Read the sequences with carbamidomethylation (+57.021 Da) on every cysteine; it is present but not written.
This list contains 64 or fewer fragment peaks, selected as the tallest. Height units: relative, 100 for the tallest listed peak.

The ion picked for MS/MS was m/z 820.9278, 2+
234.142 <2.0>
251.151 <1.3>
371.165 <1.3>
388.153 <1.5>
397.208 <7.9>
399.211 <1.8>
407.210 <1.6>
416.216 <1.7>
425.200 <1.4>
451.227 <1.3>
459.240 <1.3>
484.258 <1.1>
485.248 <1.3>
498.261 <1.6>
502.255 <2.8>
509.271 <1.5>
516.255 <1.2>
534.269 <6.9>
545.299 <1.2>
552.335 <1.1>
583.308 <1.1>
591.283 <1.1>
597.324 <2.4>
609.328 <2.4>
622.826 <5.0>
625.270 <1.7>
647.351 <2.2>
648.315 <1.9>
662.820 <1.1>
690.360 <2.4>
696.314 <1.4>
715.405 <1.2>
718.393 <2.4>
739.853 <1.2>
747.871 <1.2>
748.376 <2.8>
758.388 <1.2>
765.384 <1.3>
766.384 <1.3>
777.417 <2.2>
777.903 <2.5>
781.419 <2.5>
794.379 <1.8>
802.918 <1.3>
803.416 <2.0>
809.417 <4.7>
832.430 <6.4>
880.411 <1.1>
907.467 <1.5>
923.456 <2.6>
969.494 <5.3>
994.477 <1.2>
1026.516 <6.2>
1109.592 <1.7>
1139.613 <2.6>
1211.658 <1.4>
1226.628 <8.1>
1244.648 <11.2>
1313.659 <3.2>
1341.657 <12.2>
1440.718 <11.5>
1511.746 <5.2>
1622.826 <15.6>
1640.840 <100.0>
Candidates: {"SLVDSLGHNALHYSK": "99%"}
PTMs: none | Molecular formula: C72H113N21O23 | Calculated mass: 1639.8318 Da | Mass error: +5.6 ppm | Intensity explained: 73% | Cleavages seen: 14 of 14 | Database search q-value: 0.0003 | From protein: Ankycorbin (Rai14, Q9EP71) | Location: 212-226 | Taxon: Mus musculus | Observed mass: 1639.841 Da | Cleavage: one end was not made by the enzyme | Order not shown by the fragments: none
Fragment assignments:
234.142 <2.0> y_2
251.151 <1.3> unknown
371.165 <1.3> unknown
388.153 <1.5> unknown
397.208 <7.9> y_3
399.211 <1.8> unknown
407.210 <1.6> unknown
416.216 <1.7> unknown
425.200 <1.4> unknown
451.227 <1.3> unknown
459.240 <1.3> unknown
484.258 <1.1> unknown
485.248 <1.3> y_8(2+)
498.261 <1.6> unknown
502.255 <2.8> b_5
509.271 <1.5> unknown
516.255 <1.2> y_4-H2O
534.269 <6.9> y_4
545.299 <1.2> b_11-H2O(2+)
552.335 <1.1> unknown
583.308 <1.1> unknown
591.283 <1.1> unknown
597.324 <2.4> b_6-H2O
609.328 <2.4> unknown
622.826 <5.0> b_12(2+)
625.270 <1.7> unknown
647.351 <2.2> y_5
648.315 <1.9> unknown
662.820 <1.1> y_12-NH3(2+)
690.360 <2.4> unknown
696.314 <1.4> unknown
715.405 <1.2> unknown
718.393 <2.4> y_6
739.853 <1.2> unknown
747.871 <1.2> b_14(2+)
748.376 <2.8> unknown
758.388 <1.2> unknown
765.384 <1.3> unknown
766.384 <1.3> unknown
777.417 <2.2> y_14(2+)
777.903 <2.5> unknown
781.419 <2.5> a_8
794.379 <1.8> unknown
802.918 <1.3> unknown
803.416 <2.0> unknown
809.417 <4.7> b_8
832.430 <6.4> y_7
880.411 <1.1> unknown
907.467 <1.5> unknown
923.456 <2.6> b_9
969.494 <5.3> y_8
994.477 <1.2> unknown
1026.516 <6.2> y_9
1109.592 <1.7> unknown
1139.613 <2.6> y_10
1211.658 <1.4> unknown
1226.628 <8.1> y_11
1244.648 <11.2> b_12
1313.659 <3.2> unknown
1341.657 <12.2> y_12
1440.718 <11.5> y_13
1511.746 <5.2> unknown
1622.826 <15.6> unknown
1640.840 <100.0> parent

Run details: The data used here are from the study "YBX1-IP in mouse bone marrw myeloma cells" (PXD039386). The sample was taken from Mus musculus. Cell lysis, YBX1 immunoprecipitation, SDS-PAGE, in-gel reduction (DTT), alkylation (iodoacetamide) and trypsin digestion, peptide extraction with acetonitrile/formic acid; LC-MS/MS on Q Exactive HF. Sample details: material: bone marrow myeloma cells; treatment: immunoprecipitation with anti-YBX1 antibody; extract: YBX1 immunoprecipitate, in-gel trypsin digest. The proteins had been digested by trypsin. Instrument = Q Exactive HF; fragmentation = CID.